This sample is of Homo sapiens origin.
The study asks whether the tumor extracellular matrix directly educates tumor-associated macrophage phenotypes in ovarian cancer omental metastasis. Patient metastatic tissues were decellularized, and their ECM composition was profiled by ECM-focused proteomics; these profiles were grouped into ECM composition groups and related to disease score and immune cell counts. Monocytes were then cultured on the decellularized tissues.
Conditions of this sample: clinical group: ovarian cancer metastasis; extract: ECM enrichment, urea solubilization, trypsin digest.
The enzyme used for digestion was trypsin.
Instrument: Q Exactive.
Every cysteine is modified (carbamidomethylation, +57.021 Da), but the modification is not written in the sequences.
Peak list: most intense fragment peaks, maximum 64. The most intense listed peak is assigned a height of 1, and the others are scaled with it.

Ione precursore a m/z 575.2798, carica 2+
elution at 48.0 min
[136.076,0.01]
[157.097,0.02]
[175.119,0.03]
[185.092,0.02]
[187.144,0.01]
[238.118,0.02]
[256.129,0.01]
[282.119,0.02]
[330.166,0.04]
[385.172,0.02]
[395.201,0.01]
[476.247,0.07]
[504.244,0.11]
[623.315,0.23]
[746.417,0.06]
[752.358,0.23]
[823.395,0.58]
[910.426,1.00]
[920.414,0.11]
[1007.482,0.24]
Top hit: AAPSAEFSVDR 99%
PTMs: none
Elemental formula: C49H76N14O18
Protein: Spondin-1 (SPON1, Q9HCB6)
Position in protein: 299-309
Taxon: Homo sapiens
Peak labels: 157.10 is internal PS-CO, 175.12 is y1, 185.09 is internal PS, 238.12 is internal APS-H2O, 256.13 is internal APS, 385.17 is internal PSAE, 476.25 is y4, 504.24 is y9²⁺, 623.32 is y5, 752.36 is y6, 823.40 is y7, 910.43 is y8, 1007.48 is y9